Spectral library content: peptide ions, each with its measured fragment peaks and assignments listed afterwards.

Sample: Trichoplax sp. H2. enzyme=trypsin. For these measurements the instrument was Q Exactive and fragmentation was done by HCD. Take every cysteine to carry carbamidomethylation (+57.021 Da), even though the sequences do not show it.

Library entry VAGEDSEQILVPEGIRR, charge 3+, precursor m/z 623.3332
	129.102 [469]
	130.086 [68]
	143.118 [824] a2+
	147.113 [59]
	159.076 [71]
	159.090 [55]
	171.113 [570] b2+
	175.118 [277] y1+
	185.166 [81] int(LV-CO)
	187.144 [130]
	189.086 [63]
	199.179 [59]
	201.122 [128]
	204.086 [63]
	213.159 [87] int(LV)
	228.134 [83] b3+
	284.195 [268]
	303.176 [72]
	319.871 [59]
	348.889 [48]
	364.213 [76] y6++
	364.713 [77]
	387.867 [113]
	391.128 [51]
	400.227 [133]
	470.287 [56] y8++
	497.282 [916]
	526.833 [56] y9++
	583.366 [51]
	590.862 [115] y10++
	618.141 [56]
	655.876 [81]
	673.345 [81]
	698.895 [293] y12++
	699.400 [311] y12++ iso1
	756.410 [335] y13++
	832.400 [77]
	849.440 [999] y15++
	884.961 [459] y16++
	885.460 [651] y16++ iso1
	1019.526 [69]
Confidence in the match: 99%

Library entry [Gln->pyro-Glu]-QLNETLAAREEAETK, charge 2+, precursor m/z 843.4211
	129.102 [324] y1-H2O+
	130.086 [231] y1-NH3+
	142.320 [35]
	147.113 [445] y1+
	162.965 [33]
	197.128 [62] a2+
	198.971 [35]
	230.149 [222] y2-H2O+
	244.091 [81] int(NE)
	248.136 [55]
	248.160 [999] y2+
	339.166 [189] b3+
	359.191 [74] y3-H2O+
	377.202 [74] y3+
	392.761 [34]
	448.237 [181] y4+
	468.210 [83] b4+
	551.245 [277] b5-H2O+
	569.258 [163] b5+
	609.821 [167] y11++
	610.808 [43] b11-H2O++
	664.331 [89] b6-H2O+
	825.912 [41]
	834.416 [238] p-H2O++
	933.456 [66] y8+
	1004.506 [180] y9+
	1005.495 [42]
	1238.587 [121] b11+
	1309.661 [84] b12+
	1310.640 [54]
	1413.835 [46]
	1438.682 [445] b13+
	1539.722 [74] b14+
Confidence in the match: 99%

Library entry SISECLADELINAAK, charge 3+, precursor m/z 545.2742
	120.081 [568]
	129.102 [190] y1-H2O+
	130.086 [133] y1-NH3+
	133.043 [142] C(cam) immonium
	136.076 [863]
	147.113 [266] y1+
	173.129 [999] a2+
	175.118 [227]
	187.071 [105] int(AD)
	192.006 [115]
	199.179 [151]
	201.123 [227] b2+
	228.135 [143] int(IN)
	235.105 [119]
	241.369 [113]
	251.152 [99]
	257.139 [102]
	299.170 [144] int(INA)
	377.112 [180] int(SEC)
	403.230 [451] y4+
	516.311 [904] y5+
	758.439 [170] y7+
	873.471 [244] y8+
	874.447 [144]
	902.899 [200]
	944.509 [179] y9+
Confidence in the match: 99%

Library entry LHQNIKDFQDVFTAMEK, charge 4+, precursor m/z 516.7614
	166.061 [223]
	215.139 [249]
	251.150 [908] b2+
	253.727 [183]
	276.157 [293] y2+
	302.148 [297]
	367.025 [206]
	379.209 [242] b3+
	404.180 [232]
	407.196 [285] y3+
	478.232 [390] y4+
	507.775 [256]
	508.261 [218]
	563.765 [298]
	579.283 [290] y5+
	611.797 [252] b10-NH3++
	620.309 [999] b10++
	726.356 [774] y6+
Confidence in the match: 99%